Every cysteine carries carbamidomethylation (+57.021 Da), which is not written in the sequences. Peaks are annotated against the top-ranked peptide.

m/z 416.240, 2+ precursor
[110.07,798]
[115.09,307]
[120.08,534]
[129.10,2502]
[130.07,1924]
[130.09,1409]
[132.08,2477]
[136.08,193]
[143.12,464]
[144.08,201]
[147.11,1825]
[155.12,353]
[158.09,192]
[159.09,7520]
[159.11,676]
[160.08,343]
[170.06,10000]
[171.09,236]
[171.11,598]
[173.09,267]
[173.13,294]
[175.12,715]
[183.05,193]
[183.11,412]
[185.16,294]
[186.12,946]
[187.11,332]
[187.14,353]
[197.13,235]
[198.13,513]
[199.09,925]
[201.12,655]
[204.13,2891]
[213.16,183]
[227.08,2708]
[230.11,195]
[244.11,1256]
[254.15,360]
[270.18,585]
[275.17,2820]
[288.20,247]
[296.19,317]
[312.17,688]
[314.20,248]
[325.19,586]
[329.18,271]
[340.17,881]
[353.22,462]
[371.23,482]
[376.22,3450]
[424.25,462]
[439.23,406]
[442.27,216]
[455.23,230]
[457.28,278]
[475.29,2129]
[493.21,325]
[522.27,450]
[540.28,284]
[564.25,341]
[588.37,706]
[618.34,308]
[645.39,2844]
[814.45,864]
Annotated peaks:
- y1 +K, 147.11
- y2 +G, 204.13
- y3 +A, 275.17
- y4 +T, 376.22
- y5 +V, 475.29
- y6 +I, 588.37
- y7 +G, 645.39
- b2 +WG, 244.11
- y1-H2O, 129.10
- y1-NH3, 130.09
- y2-H2O, 186.12
- y2-NH3, 187.11
- y5-H2O, 457.28
- int. GI-CO, 143.12
- int. GI, 171.11
- int. TA, 173.09
- int. VT-CO, 173.13
- int. VT-H2O, 183.11
- int. IV-CO, 185.16
- int. VT, 201.12
- int. IV, 213.16
- int. TAG, 230.11
- int. GIV, 270.18
- int. VTAG, 329.18
- int. GIVT, 371.23
- immonium W, 159.09
Leading candidate: WGIVTAGK (very strong, 99%)
Modified residues: none
Elemental formula: C39H62N10O10
Backbone bonds with an ion: 7 of 7

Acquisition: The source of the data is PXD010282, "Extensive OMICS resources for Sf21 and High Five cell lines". The study covers Spodoptera frugiperda and Trichoplusia ni. The digesting enzyme was trypsin. Processing: isotope clusters collapsed and converted to charge 1; other peaks left as measured.